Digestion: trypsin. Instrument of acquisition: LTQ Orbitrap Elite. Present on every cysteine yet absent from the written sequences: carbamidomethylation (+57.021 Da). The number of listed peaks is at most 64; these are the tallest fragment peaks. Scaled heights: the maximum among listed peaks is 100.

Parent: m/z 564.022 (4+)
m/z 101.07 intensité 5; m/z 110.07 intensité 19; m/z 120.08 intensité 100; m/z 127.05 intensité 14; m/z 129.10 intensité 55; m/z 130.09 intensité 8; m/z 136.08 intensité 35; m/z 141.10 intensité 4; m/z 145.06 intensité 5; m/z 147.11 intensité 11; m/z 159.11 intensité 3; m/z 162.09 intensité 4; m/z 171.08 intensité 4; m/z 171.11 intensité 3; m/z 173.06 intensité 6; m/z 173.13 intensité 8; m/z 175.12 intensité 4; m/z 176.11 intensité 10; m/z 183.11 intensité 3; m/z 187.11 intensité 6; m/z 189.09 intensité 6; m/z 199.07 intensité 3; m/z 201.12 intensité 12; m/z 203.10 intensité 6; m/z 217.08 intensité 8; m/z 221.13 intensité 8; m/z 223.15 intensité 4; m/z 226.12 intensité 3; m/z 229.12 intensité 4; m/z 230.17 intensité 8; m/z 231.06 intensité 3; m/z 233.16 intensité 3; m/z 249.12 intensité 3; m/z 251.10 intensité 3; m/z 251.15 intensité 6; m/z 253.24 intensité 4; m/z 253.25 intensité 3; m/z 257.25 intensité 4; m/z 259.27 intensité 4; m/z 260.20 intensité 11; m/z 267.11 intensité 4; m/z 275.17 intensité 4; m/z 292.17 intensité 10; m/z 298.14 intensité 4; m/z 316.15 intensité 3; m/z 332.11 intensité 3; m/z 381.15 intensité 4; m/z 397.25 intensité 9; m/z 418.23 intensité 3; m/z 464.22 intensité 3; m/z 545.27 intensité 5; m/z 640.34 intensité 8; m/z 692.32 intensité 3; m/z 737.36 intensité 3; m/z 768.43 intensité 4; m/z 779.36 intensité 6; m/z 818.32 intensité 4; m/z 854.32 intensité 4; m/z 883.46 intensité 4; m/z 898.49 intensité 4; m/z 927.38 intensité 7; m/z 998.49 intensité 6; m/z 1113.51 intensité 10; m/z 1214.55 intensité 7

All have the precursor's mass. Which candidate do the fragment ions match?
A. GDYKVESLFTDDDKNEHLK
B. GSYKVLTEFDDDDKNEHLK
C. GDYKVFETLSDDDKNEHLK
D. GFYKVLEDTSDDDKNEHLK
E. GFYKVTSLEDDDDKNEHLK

Chosen: A (GDYKVESLFTDDDKNEHLK).

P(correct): 0.99
Fragment assignments:
* 147.11 = y1
* 260.20 = y2
* 397.25 = y3
* 176.11 = y4(3+)
* 640.34 = y5
* 768.43 = y6
* 883.46 = y7
* 998.49 = y8
* 1113.51 = y9
* 1214.55 = y10
* 173.06 = b2
* 464.22 = b4
* 692.32 = b6
* 779.36 = b7
* 129.10 = y1-H2O
* 130.09 = y1-NH3
* 545.27 = b5-H2O
* 145.06 = a2
* 173.13 = internal SL-CO
* 183.11 = internal SL-H2O
* 189.09 = internal ES-CO
* 199.07 = internal ES-H2O
* 201.12 = internal SL
* 217.08 = internal ES
* 221.13 = internal FT-CO
* 223.15 = internal HL-CO
* 229.12 = internal VE
* 231.06 = internal DD
* 249.12 = internal FT
* 251.15 = internal HL
* 267.11 = internal EH
* 292.17 = internal YK
* 298.14 = internal VES-H2O
* 316.15 = internal VES
* 332.11 = internal TDD
* 381.15 = internal NEH
* 110.07 = immonium H
* 120.08 = immonium F
* 136.08 = immonium Y